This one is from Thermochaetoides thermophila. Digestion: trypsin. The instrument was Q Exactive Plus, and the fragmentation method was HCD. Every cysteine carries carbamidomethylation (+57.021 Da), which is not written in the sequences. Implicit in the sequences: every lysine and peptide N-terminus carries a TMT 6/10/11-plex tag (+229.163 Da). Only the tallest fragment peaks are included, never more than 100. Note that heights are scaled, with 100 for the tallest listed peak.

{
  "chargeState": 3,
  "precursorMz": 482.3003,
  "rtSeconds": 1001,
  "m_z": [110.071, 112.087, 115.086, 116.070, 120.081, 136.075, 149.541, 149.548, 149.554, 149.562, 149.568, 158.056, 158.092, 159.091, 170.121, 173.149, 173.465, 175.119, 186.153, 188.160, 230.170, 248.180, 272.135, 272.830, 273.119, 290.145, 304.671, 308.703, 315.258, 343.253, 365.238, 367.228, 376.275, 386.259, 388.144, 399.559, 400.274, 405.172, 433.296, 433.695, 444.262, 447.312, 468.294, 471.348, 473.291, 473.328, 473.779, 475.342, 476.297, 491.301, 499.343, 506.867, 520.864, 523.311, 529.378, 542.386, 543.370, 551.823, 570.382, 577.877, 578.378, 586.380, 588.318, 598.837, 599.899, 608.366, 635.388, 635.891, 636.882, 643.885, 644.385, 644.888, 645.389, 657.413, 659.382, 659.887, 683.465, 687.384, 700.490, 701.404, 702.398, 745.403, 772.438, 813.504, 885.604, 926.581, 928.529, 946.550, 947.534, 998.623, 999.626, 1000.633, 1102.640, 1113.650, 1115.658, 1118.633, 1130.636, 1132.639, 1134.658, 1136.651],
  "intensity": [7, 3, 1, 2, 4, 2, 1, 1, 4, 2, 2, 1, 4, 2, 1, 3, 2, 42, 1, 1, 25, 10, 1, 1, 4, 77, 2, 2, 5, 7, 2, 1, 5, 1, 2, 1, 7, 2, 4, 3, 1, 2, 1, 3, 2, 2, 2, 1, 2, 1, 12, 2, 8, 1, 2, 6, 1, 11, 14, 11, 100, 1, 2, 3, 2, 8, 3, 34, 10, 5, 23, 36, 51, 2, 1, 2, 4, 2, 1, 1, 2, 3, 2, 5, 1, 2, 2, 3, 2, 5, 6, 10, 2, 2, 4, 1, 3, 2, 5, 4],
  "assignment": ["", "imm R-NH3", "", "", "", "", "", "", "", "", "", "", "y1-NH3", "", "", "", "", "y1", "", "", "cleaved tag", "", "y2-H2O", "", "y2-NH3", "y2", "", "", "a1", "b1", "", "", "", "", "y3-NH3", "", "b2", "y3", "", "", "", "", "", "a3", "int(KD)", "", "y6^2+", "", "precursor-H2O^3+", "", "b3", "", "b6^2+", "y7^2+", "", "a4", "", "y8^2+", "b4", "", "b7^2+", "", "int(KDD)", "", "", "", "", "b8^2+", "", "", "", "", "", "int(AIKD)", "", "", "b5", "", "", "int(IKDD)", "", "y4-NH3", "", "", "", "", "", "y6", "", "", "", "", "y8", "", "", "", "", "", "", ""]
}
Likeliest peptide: LGVAIKDDR [0.99]
Modifications: only the fixed ones
Chemical formula: C58[13C]8H115N15[15N]2O18
Matched intensity: 57%
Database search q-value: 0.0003
From protein: Putative lipid-binding protein (CTHT_0056130, G0SC68)
Location: 649-657
Taxon: Chaetomium thermophilum